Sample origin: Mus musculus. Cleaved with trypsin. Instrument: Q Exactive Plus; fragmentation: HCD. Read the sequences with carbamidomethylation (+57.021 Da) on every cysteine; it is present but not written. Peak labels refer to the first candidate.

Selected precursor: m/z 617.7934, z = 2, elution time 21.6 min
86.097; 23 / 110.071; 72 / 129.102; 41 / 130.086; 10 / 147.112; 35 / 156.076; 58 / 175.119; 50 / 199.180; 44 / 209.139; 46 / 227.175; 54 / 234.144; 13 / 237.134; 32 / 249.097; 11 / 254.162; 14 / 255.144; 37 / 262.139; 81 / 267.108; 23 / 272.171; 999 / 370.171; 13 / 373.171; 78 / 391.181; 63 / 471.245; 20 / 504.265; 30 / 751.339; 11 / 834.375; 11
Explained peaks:
- imm H, 110.071
- y1, 156.076
- a2, 209.139
- b2, 237.134
- y2-NH3, 267.108
- b8-H2O, 834.375
- b7, 751.339
Likeliest peptide: HVEDGNVTVQH - 75%; another sequence or form - 25%
Measured neutral mass: 1233.572 Da